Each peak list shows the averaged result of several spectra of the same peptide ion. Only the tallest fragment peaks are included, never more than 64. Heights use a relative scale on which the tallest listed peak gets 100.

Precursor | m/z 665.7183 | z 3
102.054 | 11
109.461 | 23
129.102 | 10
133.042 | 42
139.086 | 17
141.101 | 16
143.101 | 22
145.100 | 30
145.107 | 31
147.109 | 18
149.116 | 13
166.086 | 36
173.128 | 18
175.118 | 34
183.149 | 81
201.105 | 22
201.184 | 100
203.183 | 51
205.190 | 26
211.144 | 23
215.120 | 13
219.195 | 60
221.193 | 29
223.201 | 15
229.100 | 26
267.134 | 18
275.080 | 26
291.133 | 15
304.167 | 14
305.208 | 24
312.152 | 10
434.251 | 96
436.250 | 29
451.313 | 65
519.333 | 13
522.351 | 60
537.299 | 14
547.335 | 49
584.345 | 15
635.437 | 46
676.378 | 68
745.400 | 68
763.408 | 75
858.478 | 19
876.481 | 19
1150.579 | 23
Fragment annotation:
ion	m/z
immonium E	102.05
immonium C(cam)	133.04
tag ion	305.21
b1	434.25
y1	451.31
a2	519.33
y2	522.35
b2	547.34
y3	635.44
b3	676.38
b4-H2O	745.40
b4	763.41
b5-H2O	858.48
b5	876.48
b7	1150.58
Putative peptide: [iTRAQ8plex]-ELESIC[Carbamidomethyl]NPIIAK[iTRAQ8plex]
Conf.: 0.99
PTMs: an iTRAQ 8-plex tag on the N-terminus, carbamidomethylation on C6 and an iTRAQ 8-plex tag on K12
Formula: C74[13C]14H151N21[15N]2O26S
Theoretical neutral mass: 1994.1332 Da
Share of listed intensity explained: 44%
Bond coverage: 9 of 11
Residues the ladder does not order: C6-N7, P8-I9

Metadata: Taxonomy: Arabidopsis thaliana. Fragment ions were generated by HCD.